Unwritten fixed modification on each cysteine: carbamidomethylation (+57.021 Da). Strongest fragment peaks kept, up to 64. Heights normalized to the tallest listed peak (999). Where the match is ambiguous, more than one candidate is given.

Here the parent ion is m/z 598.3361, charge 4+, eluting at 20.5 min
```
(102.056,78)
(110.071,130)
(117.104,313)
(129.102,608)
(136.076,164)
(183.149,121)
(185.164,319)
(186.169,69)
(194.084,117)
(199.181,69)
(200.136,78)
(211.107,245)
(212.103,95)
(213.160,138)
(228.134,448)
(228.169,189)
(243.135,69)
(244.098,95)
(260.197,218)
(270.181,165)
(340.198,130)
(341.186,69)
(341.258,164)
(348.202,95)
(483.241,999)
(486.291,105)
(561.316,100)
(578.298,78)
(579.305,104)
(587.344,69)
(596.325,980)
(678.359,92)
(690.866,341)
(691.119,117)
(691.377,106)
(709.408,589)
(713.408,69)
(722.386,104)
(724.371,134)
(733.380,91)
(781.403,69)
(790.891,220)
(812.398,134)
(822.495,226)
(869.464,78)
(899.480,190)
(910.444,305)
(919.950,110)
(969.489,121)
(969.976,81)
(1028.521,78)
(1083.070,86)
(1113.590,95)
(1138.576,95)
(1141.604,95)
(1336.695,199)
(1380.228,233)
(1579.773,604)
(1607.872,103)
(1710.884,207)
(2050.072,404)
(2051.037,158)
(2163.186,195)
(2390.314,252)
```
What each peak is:
mz,ion
129.102,y1-H2O
2050.072,y17
2390.314,precursor
260.197,y2
1710.884,y14
2163.186,y18
228.169,b2
136.076,Imm-Y
341.258,b3
110.071,Imm-H
486.291,y4
1113.590,y9
102.056,Imm-E
587.344,y5
Call: VKLPNKPISHYLEFHTPELK
Confidence in the match: 0.90
Other candidates: none in contention
Mods: none; Elemental formula: C113H176N28O29; Monoisotopic mass: 2389.3158 Da; Precursor mass error: -0.2 ppm; Backbone bonds with an ion: 7 of 19; Precursor neutral mass: 2389.315 Da
Apparently also in the isolation window: VQPLHNVYGEIEGEKKDEVIIIGNHR (5+), giving b2 228.134, y4 483.241, y5 596.325, y6 709.408, y7 822.495

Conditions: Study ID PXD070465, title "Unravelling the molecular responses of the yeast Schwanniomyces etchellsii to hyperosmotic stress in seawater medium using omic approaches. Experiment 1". Cells lysed, protein cleaned on 1D SDS-PAGE gel, trypsin digestion; nanoLC C18, 45 min gradient, TripleTOF 6600plus in SWATH mode, spectral library from gel slices. The sample: organism: Schwanniomyces etchellsii; strain: CECT 11406; material: yeast cells. Proteolysis was carried out with trypsin. Acquisition was done on TripleTOF 6600+.